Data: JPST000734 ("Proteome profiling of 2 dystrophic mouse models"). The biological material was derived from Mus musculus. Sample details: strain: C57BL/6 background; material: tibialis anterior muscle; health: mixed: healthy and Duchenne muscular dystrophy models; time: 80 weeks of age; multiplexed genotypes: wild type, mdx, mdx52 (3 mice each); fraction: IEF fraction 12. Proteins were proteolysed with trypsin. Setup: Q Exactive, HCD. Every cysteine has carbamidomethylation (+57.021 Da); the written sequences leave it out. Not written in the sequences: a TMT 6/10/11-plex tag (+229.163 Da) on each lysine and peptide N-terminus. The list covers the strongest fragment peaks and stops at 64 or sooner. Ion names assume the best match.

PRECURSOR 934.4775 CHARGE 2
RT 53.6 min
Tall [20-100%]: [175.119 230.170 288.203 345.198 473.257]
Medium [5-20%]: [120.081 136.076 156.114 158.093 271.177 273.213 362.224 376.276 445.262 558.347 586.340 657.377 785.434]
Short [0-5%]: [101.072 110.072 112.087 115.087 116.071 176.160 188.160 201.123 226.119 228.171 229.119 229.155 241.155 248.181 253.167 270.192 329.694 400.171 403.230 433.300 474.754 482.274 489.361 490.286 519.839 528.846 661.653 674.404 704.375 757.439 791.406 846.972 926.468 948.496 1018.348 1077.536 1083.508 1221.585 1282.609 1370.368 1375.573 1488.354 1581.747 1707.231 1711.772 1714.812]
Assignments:
ion	m/z
y1+ +R	175.119
y2+ +L	288.203
y3+ +D	403.230
y6+ +GLM	704.375
y7+ +S	791.406
y9+ +YE	1083.508
y11+ +AQ	1282.609
b1+ +D	345.198
b2+ +Q	473.257
b3+ +L	586.340
b4+ +A	657.377
b5+ +Q	785.434
b6+ +Y	948.496
b7+ +E	1077.536
b9+ +SG	1221.585
y1-NH3+	158.093
y2-H2O+	270.192
y2-NH3+	271.177
a2+	445.262
a3+	558.347
a5+	757.439
internal DL-CO	201.123
internal DL	229.119
imm Q	101.072
imm R-NH3	112.087
imm Y	136.076
whole tag	230.170
Candidates, best first:
- DQLAQYESGLMDLR (prob. 0.99)
Calculated monoisotopic mass: 1866.9349 Da | Mass error: +3.0 ppm | Share of listed intensity explained: 78% | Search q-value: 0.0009 | Measured neutral mass: 1866.940 Da